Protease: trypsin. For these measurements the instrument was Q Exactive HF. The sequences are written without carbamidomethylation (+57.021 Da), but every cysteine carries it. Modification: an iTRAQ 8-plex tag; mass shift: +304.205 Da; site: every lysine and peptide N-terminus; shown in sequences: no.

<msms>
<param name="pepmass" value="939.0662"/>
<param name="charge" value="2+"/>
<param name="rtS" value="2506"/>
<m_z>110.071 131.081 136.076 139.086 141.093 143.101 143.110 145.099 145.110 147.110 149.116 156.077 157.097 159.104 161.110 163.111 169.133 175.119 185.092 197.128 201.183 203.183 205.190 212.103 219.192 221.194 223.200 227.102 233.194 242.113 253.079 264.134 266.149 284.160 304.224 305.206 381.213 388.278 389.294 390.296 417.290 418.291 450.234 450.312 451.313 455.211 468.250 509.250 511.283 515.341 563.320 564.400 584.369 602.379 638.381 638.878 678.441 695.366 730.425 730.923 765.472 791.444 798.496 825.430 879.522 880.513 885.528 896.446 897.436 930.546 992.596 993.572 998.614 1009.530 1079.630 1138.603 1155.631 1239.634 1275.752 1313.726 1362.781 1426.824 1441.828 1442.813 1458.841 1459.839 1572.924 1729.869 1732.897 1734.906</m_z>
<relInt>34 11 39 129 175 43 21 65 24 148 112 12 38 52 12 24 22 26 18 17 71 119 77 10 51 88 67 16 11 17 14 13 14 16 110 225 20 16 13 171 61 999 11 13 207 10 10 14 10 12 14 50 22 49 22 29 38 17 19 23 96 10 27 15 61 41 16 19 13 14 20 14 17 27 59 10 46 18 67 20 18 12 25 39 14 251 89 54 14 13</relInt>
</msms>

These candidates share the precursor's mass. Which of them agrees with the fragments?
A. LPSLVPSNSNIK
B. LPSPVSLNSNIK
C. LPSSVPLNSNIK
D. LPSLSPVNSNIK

LPSPVSLNSNIK, labeled B. For the b and y ions, the match counts are 16 for A, 20 for B, 18 for C and 16 for D.

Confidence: very high
Peak labels: {"b(1)": 418.291, "y(11)": 1459.839, "y(1)": 451.313, "a(1)": 390.296, "y(4)": 765.472, "y(9)": 1275.752, "y(5)": 879.522, "y(7)": 1079.630, "y(2)": 564.400, "b(3)": 602.379, "y(11)-NH3": 1442.813, "y(3)": 678.441, "internal-PS-CO": 157.097, "y(9)²⁺ isotope": 638.878, "b(5)": 798.496, "y(11)-H2O": 1441.828, "y(11)²⁺ isotope": 730.923, "internal-PV-CO": 169.133, "y(9)²⁺": 638.381, "b(3)-H2O": 584.369, "y(6)": 992.596, "internal-PSPV": 381.213, "b(10)": 1313.726, "y(11)²⁺": 730.425, "internal-PS": 185.092, "y(10)": 1362.781, "b(7)": 998.614, "internal-PV": 197.128, "b(6)": 885.528, "internal-SPV": 284.160, "internal-SPV-H2O": 266.149, "p-NH3²⁺": 930.546, "b(2)": 515.341, "b(11)": 1426.824, "internal-PVSLN": 511.283}